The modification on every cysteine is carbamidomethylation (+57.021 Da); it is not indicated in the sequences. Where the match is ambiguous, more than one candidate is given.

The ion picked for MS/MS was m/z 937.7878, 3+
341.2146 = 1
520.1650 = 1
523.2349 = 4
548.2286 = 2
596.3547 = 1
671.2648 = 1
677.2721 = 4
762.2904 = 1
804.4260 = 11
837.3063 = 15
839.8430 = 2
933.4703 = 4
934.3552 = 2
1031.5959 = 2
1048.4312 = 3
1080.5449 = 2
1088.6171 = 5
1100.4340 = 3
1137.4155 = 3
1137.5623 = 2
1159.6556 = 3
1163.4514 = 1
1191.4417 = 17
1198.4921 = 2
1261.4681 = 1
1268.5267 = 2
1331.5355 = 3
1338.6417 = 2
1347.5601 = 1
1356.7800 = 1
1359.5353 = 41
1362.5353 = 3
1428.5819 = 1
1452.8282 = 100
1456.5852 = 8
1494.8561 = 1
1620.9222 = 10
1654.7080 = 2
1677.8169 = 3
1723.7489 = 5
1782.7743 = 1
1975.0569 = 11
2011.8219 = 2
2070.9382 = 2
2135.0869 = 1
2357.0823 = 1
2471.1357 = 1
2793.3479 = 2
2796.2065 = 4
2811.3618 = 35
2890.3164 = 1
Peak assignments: 341.2146 y3; 1031.5959 y9; 1088.6171 y10; 1159.6556 y11; 1452.8282 y14; 1620.9222 y16; 1975.0569 y19; 2135.0869 y20; 548.2286 b4; 677.2721 b5; 837.3063 b6; 934.3552 b7; 1191.4417 b9; 1359.5353 b11; 1456.5852 b12; 1723.7489 b15; 2471.1357 b22; 671.2648 b11-H2O++; 1163.4514 a9; 1331.5355 a11; 2811.3618 parent; 523.2349 PPCPA internal
Candidates:
* KCCVECPPCPAPPVAGPSVFLFPPK, good, 90%
Mods: only the fixed ones
Formula: C127H195N31O33S4
Calculated mass: 2810.3416 Da
Precursor error: -0.0 ppm
Share of listed intensity explained: 81%
Protein: Immunoglobulin heavy constant gamma 2 (IGHG2, P01859)
Location: 101-125
Taxon: Homo sapiens
Measured neutral mass: 2810.342 Da
Order taken from the database: K1-V4, P8-C9, P10-A11, P13-V14, P17-F22, P23-K25

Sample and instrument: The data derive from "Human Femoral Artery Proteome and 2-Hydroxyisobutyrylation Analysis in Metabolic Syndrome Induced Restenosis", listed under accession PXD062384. The sample was obtained from Homo sapiens. Proteins were digested with trypsin. Spectra from timsTOF Pro. These are deconvoluted peaks, so an ion of higher charge, the precursor included, can appear at its 1+ m/z.